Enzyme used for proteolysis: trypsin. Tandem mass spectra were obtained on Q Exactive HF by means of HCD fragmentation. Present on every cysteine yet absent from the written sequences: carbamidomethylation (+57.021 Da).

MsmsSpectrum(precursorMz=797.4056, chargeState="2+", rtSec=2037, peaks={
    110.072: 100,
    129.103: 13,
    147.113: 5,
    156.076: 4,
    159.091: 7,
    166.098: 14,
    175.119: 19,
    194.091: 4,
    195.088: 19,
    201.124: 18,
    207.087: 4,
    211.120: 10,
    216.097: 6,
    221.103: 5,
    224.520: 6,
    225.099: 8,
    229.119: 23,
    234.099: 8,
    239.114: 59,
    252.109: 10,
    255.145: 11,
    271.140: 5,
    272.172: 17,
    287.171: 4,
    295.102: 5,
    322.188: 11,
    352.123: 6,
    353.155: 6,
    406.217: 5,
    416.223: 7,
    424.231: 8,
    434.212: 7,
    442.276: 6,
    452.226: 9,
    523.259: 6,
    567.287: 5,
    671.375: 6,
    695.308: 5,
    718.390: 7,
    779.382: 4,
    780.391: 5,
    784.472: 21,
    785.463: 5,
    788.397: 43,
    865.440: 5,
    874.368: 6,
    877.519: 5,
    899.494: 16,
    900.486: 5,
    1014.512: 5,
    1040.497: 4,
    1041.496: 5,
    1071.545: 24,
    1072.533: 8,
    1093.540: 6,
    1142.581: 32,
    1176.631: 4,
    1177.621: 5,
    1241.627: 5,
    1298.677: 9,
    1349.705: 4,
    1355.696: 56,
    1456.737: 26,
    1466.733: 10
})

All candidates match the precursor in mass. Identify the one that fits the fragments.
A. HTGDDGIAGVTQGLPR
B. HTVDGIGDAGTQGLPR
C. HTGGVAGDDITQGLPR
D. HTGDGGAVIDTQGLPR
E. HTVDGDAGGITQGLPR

It is C, HTGGVAGDDITQGLPR.

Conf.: confident, 99%
Explained peaks:
y(1): 175.119
y(2): 272.172
y(4): 442.276
y(6): 671.375
y(7): 784.472
y(8): 899.494
y(9): 1014.512
y(10): 1071.545
y(11): 1142.581
y(12): 1241.627
y(13): 1298.677
y(14): 1355.696
y(15): 1456.737
b(2): 239.114
b(4): 353.155
b(5): 452.226
b(6): 523.259
b(8): 695.308
y(2)-NH3: 255.145
b(2)-H2O: 221.103
b(5)-H2O: 434.212
a(2): 211.120
a(5): 424.231
prec-H2O++: 788.397
internal DI-CO: 201.124
internal TGG: 216.097
internal DI: 229.119
immonium H: 110.072